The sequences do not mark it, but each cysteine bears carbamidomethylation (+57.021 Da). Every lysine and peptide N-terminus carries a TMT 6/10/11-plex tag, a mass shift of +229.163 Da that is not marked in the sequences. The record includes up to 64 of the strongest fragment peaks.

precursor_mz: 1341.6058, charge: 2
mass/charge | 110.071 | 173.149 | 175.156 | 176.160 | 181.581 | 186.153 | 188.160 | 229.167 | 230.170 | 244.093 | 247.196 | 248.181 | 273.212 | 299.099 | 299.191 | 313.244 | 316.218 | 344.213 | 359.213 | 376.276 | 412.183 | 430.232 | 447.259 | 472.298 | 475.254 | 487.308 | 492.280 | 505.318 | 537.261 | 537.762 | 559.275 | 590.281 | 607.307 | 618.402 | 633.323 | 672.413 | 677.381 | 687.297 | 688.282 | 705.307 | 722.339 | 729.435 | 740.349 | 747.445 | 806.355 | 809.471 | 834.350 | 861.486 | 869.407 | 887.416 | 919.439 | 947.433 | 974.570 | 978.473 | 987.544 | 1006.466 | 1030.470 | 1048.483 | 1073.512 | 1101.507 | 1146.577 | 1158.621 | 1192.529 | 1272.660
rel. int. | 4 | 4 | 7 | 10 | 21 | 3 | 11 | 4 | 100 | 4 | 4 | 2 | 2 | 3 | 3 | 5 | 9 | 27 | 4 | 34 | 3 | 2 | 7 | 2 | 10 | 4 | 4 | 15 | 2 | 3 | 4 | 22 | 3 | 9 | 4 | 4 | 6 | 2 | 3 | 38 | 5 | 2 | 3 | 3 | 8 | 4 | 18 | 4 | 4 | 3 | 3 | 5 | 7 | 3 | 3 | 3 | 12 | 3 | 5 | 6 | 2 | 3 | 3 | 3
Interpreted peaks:
ion	m/z
intact tag	230.170
int(NE)	244.093
a1+	316.218
b1+	344.213
y1+	376.276
a2+	447.259
b2+	475.254
y2-H2O+	487.308
y2+	505.318
b3+	590.281
y3+	618.402
b4-H2O+	687.297
b4-NH3+	688.282
b4+	705.307
y4-H2O+	729.435
y4+	747.445
a5+	806.355
b5+	834.350
y5+	861.486
a6+	919.439
b6+	947.433
y6+	974.570
b7-H3PO4+	1030.470
b8-H3PO4+	1101.507
y8-H3PO4+	1158.621
y9-H3PO4+	1272.660
Peptide candidates:
#1 NMDDELT[Phospho]AINS[Phospho]DLNELEK (prob. 99%)
Chemical formula: C100[13C]8H180N24[15N]2O46P2S
Monoisotopic mass: 2681.1950 Da
Cleavages seen: 12 of 17
Protein match: Uncharacterized protein (PF3D7_1023000, Q8IJH5)
Neutral mass: 2681.197 Da
Order taken from the database: T7-D12

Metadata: The sample derives from Plasmodium falciparum 3D7. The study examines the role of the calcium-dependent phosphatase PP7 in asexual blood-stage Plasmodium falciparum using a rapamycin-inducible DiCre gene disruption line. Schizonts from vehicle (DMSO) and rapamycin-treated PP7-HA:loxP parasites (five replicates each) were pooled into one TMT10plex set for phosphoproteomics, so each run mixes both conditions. Proteins were digested with trypsin. Acquisition details: instrument Orbitrap Eclipse, fragmentation HCD.